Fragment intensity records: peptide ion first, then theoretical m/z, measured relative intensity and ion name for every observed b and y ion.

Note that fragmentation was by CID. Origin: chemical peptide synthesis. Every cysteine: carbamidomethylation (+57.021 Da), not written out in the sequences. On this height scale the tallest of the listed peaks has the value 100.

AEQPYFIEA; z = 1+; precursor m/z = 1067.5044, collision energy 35
mz=329.146 int=1 b3; mz=332.182 int=1 y3; mz=479.250 int=2 y4
mz=589.262 int=6 b5; mz=736.330 int=29 b6; mz=739.366 int=62 y6
mz=849.414 int=100 b7; mz=867.425 int=15 y7; mz=978.457 int=61 b8
mz=996.467 int=1 y8

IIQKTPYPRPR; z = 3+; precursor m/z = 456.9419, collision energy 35
mz=175.119 int=1 y1; mz=214.640 int=1 y3^2; mz=227.175 int=7 b2
mz=242.168 int=1 b4^2; mz=263.166 int=1 y4^2; mz=272.172 int=1 y2
mz=292.692 int=1 b5^2; mz=341.218 int=1 b6^2; mz=344.698 int=1 y5^2
mz=355.234 int=3 b3; mz=393.224 int=6 y6^2; mz=422.750 int=1 b7^2
mz=428.273 int=1 y3; mz=443.748 int=22 y7^2; mz=471.276 int=1 b8^2
mz=483.329 int=1 b4; mz=507.796 int=18 y8^2; mz=525.326 int=1 y4
mz=571.825 int=100 y9^2; mz=584.377 int=1 b5; mz=597.853 int=1 b10^2
mz=628.367 int=12 y10^2; mz=681.429 int=1 b6; mz=688.389 int=1 y5
mz=785.442 int=1 y6; mz=844.493 int=1 b7; mz=886.489 int=1 y7

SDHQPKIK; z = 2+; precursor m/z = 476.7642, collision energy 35
mz=147.113 int=1 y1; mz=203.066 int=1 b2; mz=234.596 int=1 b4^2
mz=243.176 int=1 y4^2; mz=260.197 int=3 y2; mz=283.122 int=1 b5^2
mz=307.205 int=1 y5^2; mz=340.125 int=4 b3; mz=347.169 int=1 b6^2
mz=375.735 int=35 y6^2; mz=388.292 int=1 y3; mz=403.711 int=2 b7^2
mz=433.248 int=3 y7^2; mz=468.184 int=100 b4; mz=485.345 int=12 y4
mz=565.237 int=1 b5; mz=613.403 int=4 y5; mz=693.331 int=2 b6
mz=750.462 int=1 y6; mz=806.416 int=5 b7; mz=865.489 int=1 y7

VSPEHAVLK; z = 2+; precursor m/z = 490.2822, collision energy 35
mz=147.113 int=1 y1; mz=187.108 int=3 b2; mz=260.197 int=1 y2
mz=275.635 int=1 b5^2; mz=284.160 int=1 b3; mz=284.184 int=1 y5^2
mz=348.706 int=1 y6^2; mz=359.265 int=1 y3; mz=397.232 int=100 y7^2
mz=413.203 int=1 b4; mz=417.229 int=1 b8^2; mz=430.302 int=1 y4
mz=440.748 int=12 y8^2; mz=550.262 int=1 b5; mz=567.361 int=2 y5
mz=621.299 int=1 b6; mz=696.404 int=1 y6; mz=720.367 int=1 b7
mz=793.457 int=16 y7; mz=833.452 int=2 b8; mz=880.489 int=1 y8

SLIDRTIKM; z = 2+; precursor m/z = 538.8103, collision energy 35
mz=201.123 int=18 b2; mz=278.153 int=26 y2; mz=293.171 int=2 b5^2
mz=314.207 int=4 b3; mz=382.210 int=6 y6^2; mz=391.237 int=7 y3
mz=400.237 int=3 b7^2; mz=429.234 int=13 b4; mz=438.752 int=39 y7^2
mz=464.285 int=29 b8^2; mz=492.285 int=11 y4; mz=495.294 int=16 y8^2
mz=585.336 int=9 b5; mz=648.386 int=18 y5; mz=686.383 int=12 b6
mz=763.413 int=21 y6; mz=799.467 int=100 b7; mz=876.497 int=26 y7
mz=927.562 int=16 b8

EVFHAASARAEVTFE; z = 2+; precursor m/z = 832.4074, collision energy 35
mz=295.129 int=10 y2; mz=371.680 int=1 b7^2; mz=376.187 int=1 b3
mz=396.177 int=9 y3; mz=407.198 int=1 b8^2; mz=426.217 int=1 y7^2
mz=485.249 int=8 b9^2; mz=495.245 int=18 y4; mz=505.251 int=1 y9^2
mz=513.246 int=16 b4; mz=520.767 int=3 b10^2; mz=576.288 int=17 y11^2
mz=584.283 int=32 b5; mz=585.289 int=43 b11^2; mz=624.288 int=2 y5
mz=634.823 int=34 b12^2; mz=644.818 int=54 y12^2; mz=655.320 int=25 b6
mz=685.347 int=100 b13^2; mz=695.325 int=4 y6; mz=718.352 int=30 y13^2
mz=742.352 int=15 b7; mz=758.881 int=75 b14^2; mz=767.886 int=7 y14^2
mz=813.389 int=4 b8; mz=851.426 int=14 y7; mz=922.463 int=16 y8
mz=969.490 int=10 b9; mz=1009.495 int=41 y9; mz=1040.527 int=10 b10
mz=1080.532 int=71 y10; mz=1151.569 int=65 y11; mz=1169.570 int=23 b11
mz=1268.638 int=30 b12; mz=1288.628 int=10 y12; mz=1369.686 int=6 b13
mz=1435.696 int=2 y13; mz=1516.754 int=1 b14